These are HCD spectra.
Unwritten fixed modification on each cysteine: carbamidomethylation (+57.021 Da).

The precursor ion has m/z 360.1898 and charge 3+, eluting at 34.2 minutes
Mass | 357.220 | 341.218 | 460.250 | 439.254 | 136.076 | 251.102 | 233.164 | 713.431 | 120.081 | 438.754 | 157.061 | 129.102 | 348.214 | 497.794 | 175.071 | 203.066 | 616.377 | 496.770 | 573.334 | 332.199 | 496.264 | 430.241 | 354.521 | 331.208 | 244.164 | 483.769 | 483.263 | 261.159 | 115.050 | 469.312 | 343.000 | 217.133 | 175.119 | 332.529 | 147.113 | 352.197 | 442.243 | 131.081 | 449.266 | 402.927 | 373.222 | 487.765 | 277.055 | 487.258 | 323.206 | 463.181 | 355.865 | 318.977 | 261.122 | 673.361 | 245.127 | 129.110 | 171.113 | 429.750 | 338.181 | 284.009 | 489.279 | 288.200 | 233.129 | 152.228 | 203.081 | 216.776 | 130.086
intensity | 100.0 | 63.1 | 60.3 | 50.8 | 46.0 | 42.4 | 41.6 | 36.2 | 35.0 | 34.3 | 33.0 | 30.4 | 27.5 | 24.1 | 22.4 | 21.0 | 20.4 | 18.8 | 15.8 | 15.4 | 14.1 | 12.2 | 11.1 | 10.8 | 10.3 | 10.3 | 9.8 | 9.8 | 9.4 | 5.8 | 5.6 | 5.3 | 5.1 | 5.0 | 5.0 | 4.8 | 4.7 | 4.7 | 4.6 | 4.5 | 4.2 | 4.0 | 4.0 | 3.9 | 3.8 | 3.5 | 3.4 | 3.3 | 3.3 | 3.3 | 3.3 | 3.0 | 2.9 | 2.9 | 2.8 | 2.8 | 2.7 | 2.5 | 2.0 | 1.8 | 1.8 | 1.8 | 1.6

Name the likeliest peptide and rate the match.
{"SDYPFKPPK": 0.99}

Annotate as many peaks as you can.
Imm-F 120.081 | y1-18 129.102 | y1-17 130.086 | Imm-Y 136.076 | y1 147.113 | y3^2 171.113 | a2 175.071 | b2 203.066 | int PF-28 217.133 | int YP-28 233.129 | y2 244.164 | int PF 245.127 | int YP 261.122 | y3-18 323.206 | y3 341.218 | y6^2 357.220 | int PFK 373.222 | y7-17^2 430.241 | y7^2 438.754 | b4 463.181 | y4 469.312 | y8-18^2 487.258 | y8-18^2 M+1 487.765 | y8^2 496.264 | y5 616.377 | y6 713.431

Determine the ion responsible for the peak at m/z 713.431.
Ion y6 is the peak at m/z 713.431: the last 6 residues (PFKPPK), charge 1+.

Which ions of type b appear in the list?
b2 and b4.